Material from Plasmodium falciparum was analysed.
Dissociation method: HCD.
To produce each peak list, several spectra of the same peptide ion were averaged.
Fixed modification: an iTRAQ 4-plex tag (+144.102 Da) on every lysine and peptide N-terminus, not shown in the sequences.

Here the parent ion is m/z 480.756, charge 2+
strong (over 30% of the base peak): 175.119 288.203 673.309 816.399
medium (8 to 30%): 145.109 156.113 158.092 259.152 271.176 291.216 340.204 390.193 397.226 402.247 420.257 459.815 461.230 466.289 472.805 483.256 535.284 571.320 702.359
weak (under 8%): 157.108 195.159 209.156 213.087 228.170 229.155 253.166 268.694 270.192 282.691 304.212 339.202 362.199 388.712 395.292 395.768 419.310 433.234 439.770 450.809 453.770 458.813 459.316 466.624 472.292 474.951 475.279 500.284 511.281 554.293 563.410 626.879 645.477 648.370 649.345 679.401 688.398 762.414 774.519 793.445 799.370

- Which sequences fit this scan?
  #1 NMAPDLR | near certain, 99%

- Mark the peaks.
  {"whole tag": 145.11, "y1-H2O": 157.11, "y1-NH3": 158.09, "y1": 175.12, "internal PD": 213.09, "b1": 259.15, "y2-H2O": 270.19, "y2-NH3": 271.18, "y2": 288.20, "a2": 362.20, "b2": 390.19, "a3": 433.23, "b3": 461.23, "y4-NH3": 483.26, "y4": 500.28, "y5-NH3": 554.29, "y5": 571.32, "b5": 673.31, "y6": 702.36}

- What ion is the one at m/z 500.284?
  The ion y4 accounts for m/z 500.284: the last 4 residues (PDLR), charge 1+.

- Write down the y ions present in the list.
  y1, y2, y4, y5 and y6.

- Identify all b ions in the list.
  b1, b2, b3 and b5.